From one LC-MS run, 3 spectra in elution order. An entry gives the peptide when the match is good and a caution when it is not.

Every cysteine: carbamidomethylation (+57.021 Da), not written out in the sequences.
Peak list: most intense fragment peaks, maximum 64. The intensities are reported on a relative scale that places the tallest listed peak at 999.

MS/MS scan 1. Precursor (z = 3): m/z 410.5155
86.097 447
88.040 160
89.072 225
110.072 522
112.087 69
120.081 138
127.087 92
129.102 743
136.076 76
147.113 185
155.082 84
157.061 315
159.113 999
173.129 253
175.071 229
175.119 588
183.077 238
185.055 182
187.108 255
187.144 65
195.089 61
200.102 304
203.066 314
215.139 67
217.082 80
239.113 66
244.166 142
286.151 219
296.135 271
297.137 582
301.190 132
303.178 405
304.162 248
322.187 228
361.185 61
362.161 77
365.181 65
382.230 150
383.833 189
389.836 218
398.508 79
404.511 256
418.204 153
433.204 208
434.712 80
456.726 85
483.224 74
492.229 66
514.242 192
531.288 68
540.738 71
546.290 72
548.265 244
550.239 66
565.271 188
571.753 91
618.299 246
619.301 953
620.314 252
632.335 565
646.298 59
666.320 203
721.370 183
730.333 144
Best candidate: SDDKVTLEER, carrying a calcium ion in place of two protons (+37.947 Da) at an undetermined site (prob. 90%)
Marked peaks: immonium L/I 86.097 | immonium D 88.040 | immonium R-NH3 112.087 | a2 175.071 | y1 175.119 | b2-H2O 185.055 | b2 203.066 | y2-H2O 286.151 | y2 304.162 | parent-H2O+++ 404.511 | y7++ 456.726 | y8++ 514.242 | y9++ 571.753 | b6 646.298

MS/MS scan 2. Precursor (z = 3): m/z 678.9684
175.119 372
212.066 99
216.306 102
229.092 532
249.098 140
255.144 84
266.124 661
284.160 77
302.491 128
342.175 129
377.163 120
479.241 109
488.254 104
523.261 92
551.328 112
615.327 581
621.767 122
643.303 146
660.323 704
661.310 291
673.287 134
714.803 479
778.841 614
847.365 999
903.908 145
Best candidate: NNIHQWCGSNSNRYER (prob. 90%)
Theoretical neutral mass: 2033.8875 Da | Cleavages seen: 6 of 15 | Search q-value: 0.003 | Cleavage: one end was not made by the enzyme | Order taken from the database: C7-E15
Marked peaks: y1 175.119 | b2-NH3 212.066 | b2 229.092 | int. HQ 266.124 | b3 342.175 | b4 479.241 | y10++ 621.767 | parent-NH3+++ 673.287 | y11++ 714.803 | y12++ 778.841 | y13++ 847.365 | y14++ 903.908

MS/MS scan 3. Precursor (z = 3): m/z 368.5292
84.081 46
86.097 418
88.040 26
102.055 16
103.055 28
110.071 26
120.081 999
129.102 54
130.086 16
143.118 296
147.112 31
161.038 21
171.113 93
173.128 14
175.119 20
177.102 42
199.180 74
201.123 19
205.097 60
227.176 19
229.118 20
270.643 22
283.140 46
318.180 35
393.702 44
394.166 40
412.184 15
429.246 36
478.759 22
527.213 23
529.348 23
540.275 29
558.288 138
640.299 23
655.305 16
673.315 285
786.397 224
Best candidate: FGLLDED[-18.0106]GKK (prob. 75%) or FGLLDE[-18.0106]DGKK (prob. 10%)
The site of the modification is ambiguous.
Marked peaks for the first candidate: immonium K-NH3 84.081 | immonium L/I 86.097 | immonium D 88.040 | immonium E 102.055 | immonium F 120.081 | y1-H2O 129.102 | y1-NH3 130.086 | int. GL-CO 143.118 | y1 147.112 | int. GL 171.113 | a2 177.102 | int. LL-CO 199.180 | int. LD-CO 201.123 | b2 205.097 | int. LL 227.176 | int. LD 229.118 | y5-H2O++ 270.643 | int. D[-18.0106]GK 283.140 | b3 318.180 | y7++ 393.702 | int. ED[-18.0106]GK 412.184 | y4 429.246 | y9++ 478.759 | y5-H2O 540.275 | y5 558.288 | y6-H2O 655.305 | y6 673.315 | y7 786.397

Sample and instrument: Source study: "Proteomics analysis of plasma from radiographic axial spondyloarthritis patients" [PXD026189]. The origin of the sample is Homo sapiens. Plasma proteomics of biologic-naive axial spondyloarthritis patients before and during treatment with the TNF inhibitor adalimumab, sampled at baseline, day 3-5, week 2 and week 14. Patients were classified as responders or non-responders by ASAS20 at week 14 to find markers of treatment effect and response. Plasma depleted of six abundant proteins (Hu6 affinity cartridge), short SDS-PAGE migration, single band excised, trypsin digestion, label-free LC-MS/MS on Q Exactive HF. Protease for the digest: trypsin. Instrument: Q Exactive HF.